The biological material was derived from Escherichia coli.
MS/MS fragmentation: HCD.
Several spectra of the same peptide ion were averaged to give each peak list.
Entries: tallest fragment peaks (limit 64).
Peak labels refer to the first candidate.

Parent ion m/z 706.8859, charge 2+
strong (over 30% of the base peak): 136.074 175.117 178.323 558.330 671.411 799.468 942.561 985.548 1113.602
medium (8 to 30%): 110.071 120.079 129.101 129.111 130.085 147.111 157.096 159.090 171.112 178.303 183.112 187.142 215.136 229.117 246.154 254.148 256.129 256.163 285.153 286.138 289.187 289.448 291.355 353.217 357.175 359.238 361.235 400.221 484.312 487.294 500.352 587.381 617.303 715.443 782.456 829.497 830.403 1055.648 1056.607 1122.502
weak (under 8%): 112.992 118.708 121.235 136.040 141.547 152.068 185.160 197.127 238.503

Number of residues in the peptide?
Residue count: 13.

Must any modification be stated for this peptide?
No, none to report.

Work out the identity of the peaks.
175.117	y(1)
246.154	y(2)
359.238	y(3)
487.294	y(4)
558.330	y(5)
671.411	y(6)
799.468	y(7)
985.548	y(8)
1113.602	y(10)
357.175	b(4)
782.456	y(7)-NH3
171.112	int. LG
229.117	int. DL
286.138	int. DLG
129.111	imm R
159.090	imm W

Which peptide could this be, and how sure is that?
ADLGAWQIAQLAR
Probability: 0.99

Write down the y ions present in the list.
y1, y2, y3, y4, y5, y6, y7, y8 and y10.

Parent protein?
Acetyl-coenzyme A carboxylase carboxyl transferase subunit alpha (accA, P0ABD5), residues 56 to 68.

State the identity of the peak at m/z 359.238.
The signal at m/z 359.238 is annotated y(3): the last 3 residues (LAR), charge 1+.